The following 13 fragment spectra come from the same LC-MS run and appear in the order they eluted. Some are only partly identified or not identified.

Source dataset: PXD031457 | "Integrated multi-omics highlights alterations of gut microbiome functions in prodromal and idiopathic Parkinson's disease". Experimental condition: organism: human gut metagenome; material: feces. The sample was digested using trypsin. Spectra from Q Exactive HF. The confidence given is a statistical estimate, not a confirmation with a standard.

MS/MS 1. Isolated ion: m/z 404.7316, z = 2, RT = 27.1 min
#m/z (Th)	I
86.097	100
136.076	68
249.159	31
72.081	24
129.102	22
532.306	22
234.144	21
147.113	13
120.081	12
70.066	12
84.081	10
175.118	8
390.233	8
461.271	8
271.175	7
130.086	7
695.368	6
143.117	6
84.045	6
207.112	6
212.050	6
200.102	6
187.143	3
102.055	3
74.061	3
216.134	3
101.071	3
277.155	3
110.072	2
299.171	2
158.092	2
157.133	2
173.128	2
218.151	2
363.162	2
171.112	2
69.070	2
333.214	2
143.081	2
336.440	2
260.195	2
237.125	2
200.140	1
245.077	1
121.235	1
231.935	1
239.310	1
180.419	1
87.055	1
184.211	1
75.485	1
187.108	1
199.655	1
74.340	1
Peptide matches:
- LYAAGVSK | confident, 98%
Explained intensity: 76% | Bonds covered: 7 of 7 | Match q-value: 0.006 | Precursor neutral mass: 807.449 Da
What each peak is: 72.081 Imm-V; 84.081 Imm-K-NH3; 86.097 Imm-L/I; 129.102 y1-H2O; 130.086 y1-NH3; 136.076 Imm-Y; 143.081 internal AA; 147.113 y1; 187.108 y4-NH3++; 200.102 internal AAG; 216.134 y2-H2O; 234.144 y2; 249.159 a2; 277.155 b2; 299.171 internal AAGV; 333.214 y3; 390.233 y4; 461.271 y5; 532.306 y6; 695.368 y7

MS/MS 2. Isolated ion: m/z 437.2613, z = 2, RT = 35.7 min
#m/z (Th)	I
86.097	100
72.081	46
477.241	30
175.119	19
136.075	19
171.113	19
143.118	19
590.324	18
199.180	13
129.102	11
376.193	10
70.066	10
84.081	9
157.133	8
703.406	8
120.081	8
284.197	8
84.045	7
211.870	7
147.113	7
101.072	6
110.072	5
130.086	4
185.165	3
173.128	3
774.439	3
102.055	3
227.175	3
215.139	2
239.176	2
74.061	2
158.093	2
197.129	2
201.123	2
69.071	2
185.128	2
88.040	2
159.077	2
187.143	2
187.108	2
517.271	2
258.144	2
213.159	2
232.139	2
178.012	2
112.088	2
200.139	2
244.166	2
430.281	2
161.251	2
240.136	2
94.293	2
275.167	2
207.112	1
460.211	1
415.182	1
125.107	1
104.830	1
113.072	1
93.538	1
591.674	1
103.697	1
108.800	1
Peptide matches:
- VAIITGGSR | probable, 90%
Explained intensity: 69% | Bonds covered: 6 of 8 | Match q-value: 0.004 | Precursor neutral mass: 872.508 Da
What each peak is: 72.081 Imm-V; 74.061 Imm-T; 86.097 Imm-L/I; 112.088 Imm-R-NH3; 143.118 a2; 157.133 internal AI-CO; 158.093 y1-NH3; 159.077 internal TG; 171.113 b2; 175.119 y1; 185.128 internal AI; 187.143 internal IT-CO; 197.129 internal IT-H2O; 199.180 internal II-CO; 215.139 internal IT; 227.175 internal II; 284.197 b3; 376.193 y4; 460.211 y5-NH3; 477.241 y5; 590.324 y6; 703.406 y7; 774.439 y8

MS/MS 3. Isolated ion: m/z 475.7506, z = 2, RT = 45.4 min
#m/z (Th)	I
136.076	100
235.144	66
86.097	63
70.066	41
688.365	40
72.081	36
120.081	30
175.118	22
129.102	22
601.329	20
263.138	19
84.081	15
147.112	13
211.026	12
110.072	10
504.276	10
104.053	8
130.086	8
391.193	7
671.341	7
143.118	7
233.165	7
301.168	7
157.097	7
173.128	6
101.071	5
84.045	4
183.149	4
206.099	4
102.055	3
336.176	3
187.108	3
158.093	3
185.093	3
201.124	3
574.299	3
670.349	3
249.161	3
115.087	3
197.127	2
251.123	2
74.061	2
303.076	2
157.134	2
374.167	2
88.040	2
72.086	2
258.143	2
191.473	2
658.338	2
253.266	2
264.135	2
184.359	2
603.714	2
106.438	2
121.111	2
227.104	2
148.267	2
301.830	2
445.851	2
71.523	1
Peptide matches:
- YVSPLSER | likely, 80%
Precursor neutral mass: 949.487 Da
What each peak is: 70.066 Imm-P; 72.081 Imm-V; 84.045 Imm-E-H2O; 86.097 Imm-L/I; 102.055 Imm-E; 136.076 Imm-Y; 157.097 internal SP-CO; 158.093 y1-NH3; 173.128 internal LS-CO; 175.118 y1; 185.093 internal SP; 187.108 internal VS; 201.124 internal LS; 235.144 a2; 263.138 b2; 301.168 y5++; 374.167 y3-NH3; 391.193 y3; 504.276 y4; 601.329 y5; 670.349 y6-H2O; 671.341 y6-NH3; 688.365 y6

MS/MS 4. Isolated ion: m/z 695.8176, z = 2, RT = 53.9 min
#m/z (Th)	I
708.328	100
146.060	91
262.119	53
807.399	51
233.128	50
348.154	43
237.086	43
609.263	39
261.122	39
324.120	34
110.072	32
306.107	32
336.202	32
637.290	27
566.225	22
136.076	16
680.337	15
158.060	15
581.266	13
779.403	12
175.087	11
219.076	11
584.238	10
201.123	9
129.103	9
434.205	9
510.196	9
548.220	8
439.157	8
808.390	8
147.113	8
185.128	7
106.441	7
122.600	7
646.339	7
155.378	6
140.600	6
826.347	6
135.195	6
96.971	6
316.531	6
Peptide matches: no confident match
Precursor neutral mass: 1389.621 Da

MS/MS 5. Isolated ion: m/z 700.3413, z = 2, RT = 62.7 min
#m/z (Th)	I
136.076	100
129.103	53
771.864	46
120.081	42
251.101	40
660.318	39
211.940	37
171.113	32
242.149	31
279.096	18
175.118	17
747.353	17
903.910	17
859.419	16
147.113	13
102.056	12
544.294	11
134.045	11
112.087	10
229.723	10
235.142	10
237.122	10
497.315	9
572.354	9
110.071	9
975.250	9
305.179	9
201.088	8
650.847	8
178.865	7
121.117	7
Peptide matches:
- LGAFTYSPEEGTK | probable, 90%
Explained intensity: 58% | Bonds covered: 6 of 12 | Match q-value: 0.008 | Precursor neutral mass: 1398.668 Da
What each peak is: 102.056 Imm-E; 120.081 Imm-F; 129.103 y1-H2O; 136.076 Imm-Y; 147.113 y1; 171.113 b2; 242.149 b3; 251.101 internal YS; 305.179 y3; 660.318 y6; 747.353 y7

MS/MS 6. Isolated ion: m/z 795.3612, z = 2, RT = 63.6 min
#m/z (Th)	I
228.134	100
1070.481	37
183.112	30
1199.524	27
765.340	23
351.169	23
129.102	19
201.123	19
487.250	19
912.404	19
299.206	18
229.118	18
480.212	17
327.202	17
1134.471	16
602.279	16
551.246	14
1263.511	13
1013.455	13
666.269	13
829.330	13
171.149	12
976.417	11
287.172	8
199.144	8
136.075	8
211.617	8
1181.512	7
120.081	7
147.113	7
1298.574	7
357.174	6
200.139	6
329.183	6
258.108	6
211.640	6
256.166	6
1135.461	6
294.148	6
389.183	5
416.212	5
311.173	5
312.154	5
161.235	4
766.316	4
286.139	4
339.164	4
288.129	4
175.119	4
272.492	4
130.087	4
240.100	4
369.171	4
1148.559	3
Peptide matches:
- AGVVEGTFYDAEGM[Oxidation]K | confident, 99%
Explained intensity: 81% | Bonds covered: 11 of 14 | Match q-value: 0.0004 | Precursor neutral mass: 1588.708 Da
What each peak is: 120.081 Imm-F; 129.102 y1-H2O; 130.087 y1-NH3; 136.075 Imm-Y; 147.113 y1; 171.149 internal VV-CO; 199.144 internal VV; 200.139 a3; 201.123 internal VE-CO; 228.134 b3; 229.118 internal VE; 256.166 internal GVV; 258.108 internal AEG; 286.139 internal VEG; 287.172 y3-CH4SO; 294.148 y2; 299.206 a4; 327.202 b4; 351.169 y3; 416.212 y4-CH4SO; 480.212 y4; 487.250 y5-CH4SO; 551.246 y5; 602.279 y6-CH4SO; 666.269 y6; 765.340 y7-CH4SO; 829.330 y7; 912.404 y8-CH4SO; 976.417 y8; 1013.455 y9-CH4SO; 1070.481 y10-CH4SO; 1134.471 y10; 1199.524 y11-CH4SO; 1263.511 y11

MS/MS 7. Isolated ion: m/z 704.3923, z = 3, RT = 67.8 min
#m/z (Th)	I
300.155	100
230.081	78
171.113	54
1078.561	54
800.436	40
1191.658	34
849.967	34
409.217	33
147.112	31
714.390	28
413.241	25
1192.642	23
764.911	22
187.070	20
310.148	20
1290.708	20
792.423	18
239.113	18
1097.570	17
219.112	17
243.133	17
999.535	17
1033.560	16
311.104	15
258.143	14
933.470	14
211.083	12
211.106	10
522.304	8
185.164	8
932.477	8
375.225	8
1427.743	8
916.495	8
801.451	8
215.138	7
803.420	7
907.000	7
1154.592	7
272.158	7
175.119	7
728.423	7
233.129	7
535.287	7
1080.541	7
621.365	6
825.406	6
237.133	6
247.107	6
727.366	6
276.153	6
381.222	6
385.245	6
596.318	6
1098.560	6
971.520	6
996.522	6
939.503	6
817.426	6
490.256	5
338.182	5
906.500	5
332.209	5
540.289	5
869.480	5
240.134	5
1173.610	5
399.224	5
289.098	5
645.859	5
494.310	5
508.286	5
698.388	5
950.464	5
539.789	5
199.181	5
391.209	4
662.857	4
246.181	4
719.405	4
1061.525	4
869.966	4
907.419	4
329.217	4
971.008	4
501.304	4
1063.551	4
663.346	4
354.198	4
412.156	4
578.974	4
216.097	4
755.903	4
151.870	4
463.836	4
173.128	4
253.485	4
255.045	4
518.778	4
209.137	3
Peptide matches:
- LGELVATHVIPRPHTDVEK | confident, 99%
Explained intensity: 58% | Bonds covered: 15 of 18 | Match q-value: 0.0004 | Precursor neutral mass: 2110.155 Da
What each peak is: 147.112 y1; 171.113 b2; 187.070 internal GE; 215.138 internal EL-CO; 237.133 internal HV; 239.113 internal TH; 243.133 internal EL; 258.143 y2-H2O; 272.158 a3; 276.153 y2; 300.155 b3; 310.148 internal ATH; 338.182 internal THV; 375.225 y3; 385.245 a4; 399.224 internal GELV; 409.217 internal VATH; 413.241 b4; 490.256 y4; 539.789 y9++; 540.289 y9++ isotope; 596.318 y10++; 645.859 y11++; 698.388 precursor-H2O+++; 714.390 y12++; 755.903 y13-H2O++; 764.911 y13++; 800.436 y14++; 825.406 y7; 849.967 y15++; 906.500 y16++; 907.000 y16++ isotope; 999.535 y18++; 1061.525 y9-NH3; 1078.561 y9; 1191.658 y10; 1290.708 y11
Probable second peptide in the scan: YM[Oxidation]TGFGTVAAM[Oxidation]VK/2 at m/z 704.34, with 246.181 y2; 311.104 b2; 535.287 y5; 792.423 y8; 996.522 y10; 1097.570 y11

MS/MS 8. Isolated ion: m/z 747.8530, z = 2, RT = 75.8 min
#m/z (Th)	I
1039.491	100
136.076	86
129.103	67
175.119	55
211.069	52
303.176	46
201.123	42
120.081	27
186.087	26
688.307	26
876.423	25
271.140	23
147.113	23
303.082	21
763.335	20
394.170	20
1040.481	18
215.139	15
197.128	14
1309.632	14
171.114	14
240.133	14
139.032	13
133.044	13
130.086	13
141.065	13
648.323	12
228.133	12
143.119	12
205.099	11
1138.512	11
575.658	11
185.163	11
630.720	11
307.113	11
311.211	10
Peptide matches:
- GQNGVYIDVMDGAR | probable, 95%
Explained intensity: 45% | Bonds covered: 7 of 13 | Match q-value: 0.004 | Precursor neutral mass: 1493.691 Da
What each peak is: 136.076 Imm-Y; 175.119 y1; 186.087 b2; 271.140 internal NGV; 303.176 y3; 648.323 y6; 763.335 y7; 876.423 y8; 1039.491 y9; 1309.632 y12

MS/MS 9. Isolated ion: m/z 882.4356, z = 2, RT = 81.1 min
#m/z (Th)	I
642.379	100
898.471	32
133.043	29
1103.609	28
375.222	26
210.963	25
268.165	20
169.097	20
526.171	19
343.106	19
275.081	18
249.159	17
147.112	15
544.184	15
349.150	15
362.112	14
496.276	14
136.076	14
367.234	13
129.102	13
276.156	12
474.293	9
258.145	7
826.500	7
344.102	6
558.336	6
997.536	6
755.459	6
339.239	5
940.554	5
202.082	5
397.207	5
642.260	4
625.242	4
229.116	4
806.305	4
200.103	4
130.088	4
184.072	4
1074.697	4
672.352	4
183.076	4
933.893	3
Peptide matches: no confident match
Precursor neutral mass: 1762.857 Da

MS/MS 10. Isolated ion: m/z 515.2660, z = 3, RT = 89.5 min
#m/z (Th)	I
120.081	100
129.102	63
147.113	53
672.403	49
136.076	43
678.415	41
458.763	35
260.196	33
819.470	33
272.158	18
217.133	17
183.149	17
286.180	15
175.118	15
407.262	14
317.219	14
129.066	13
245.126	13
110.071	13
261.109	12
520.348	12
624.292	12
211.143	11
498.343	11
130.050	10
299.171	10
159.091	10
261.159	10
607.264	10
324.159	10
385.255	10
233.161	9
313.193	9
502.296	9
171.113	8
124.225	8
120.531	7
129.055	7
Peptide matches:
- KEGYEQMSALFLK | probable, 95%
Explained intensity: 50% | Bonds covered: 6 of 12 | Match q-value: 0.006 | Precursor neutral mass: 1542.776 Da
What each peak is: 120.081 Imm-F; 129.102 y1-H2O; 136.076 Imm-Y; 147.113 y1; 260.196 y2; 272.158 internal SAL; 407.262 y3; 520.348 y4; 607.264 b5; 678.415 y6

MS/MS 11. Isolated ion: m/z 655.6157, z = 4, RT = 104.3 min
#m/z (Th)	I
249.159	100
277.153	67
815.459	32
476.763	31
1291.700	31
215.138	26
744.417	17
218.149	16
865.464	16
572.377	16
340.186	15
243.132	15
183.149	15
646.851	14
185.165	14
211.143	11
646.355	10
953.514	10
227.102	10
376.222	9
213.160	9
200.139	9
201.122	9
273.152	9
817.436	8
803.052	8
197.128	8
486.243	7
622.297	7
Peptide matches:
- LYVLEGSKPIEVPELHAGDIGAIAK | probable, 90%
Explained intensity: 93% | Bonds covered: 9 of 24 | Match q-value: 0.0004 | Precursor neutral mass: 2618.434 Da
What each peak is: 183.149 internal PI-CO; 185.165 internal VL-CO; 197.128 internal VP; 200.139 y2-H2O; 201.122 y2-NH3; 211.143 internal PI; 213.160 internal VL; 215.138 internal LE-CO; 218.149 y2; 227.102 internal PE; 243.132 internal LE; 249.159 a2; 273.152 internal GSK; 277.153 b2; 340.186 internal PIE; 376.222 b3; 476.763 y10++; 572.377 y6; 646.355 y13++; 646.851 y13++ isotope; 744.417 y8; 815.459 y9; 865.464 y17++; 1291.700 y13

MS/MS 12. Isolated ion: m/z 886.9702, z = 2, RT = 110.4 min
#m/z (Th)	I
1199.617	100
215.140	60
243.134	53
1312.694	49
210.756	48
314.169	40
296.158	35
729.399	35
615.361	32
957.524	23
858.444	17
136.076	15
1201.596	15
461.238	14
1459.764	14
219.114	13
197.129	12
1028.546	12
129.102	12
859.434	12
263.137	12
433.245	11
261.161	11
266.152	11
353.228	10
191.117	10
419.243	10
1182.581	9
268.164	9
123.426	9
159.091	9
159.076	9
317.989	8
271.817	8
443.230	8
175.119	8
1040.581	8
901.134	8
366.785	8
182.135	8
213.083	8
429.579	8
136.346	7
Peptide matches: none found
Precursor neutral mass: 1771.926 Da

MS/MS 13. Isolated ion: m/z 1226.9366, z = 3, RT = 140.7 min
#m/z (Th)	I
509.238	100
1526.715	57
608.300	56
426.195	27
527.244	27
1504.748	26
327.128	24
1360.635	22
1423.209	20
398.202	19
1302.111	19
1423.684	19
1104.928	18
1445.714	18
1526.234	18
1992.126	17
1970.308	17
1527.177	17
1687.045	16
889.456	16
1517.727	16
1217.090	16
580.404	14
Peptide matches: no confident match
Precursor neutral mass: 3677.788 Da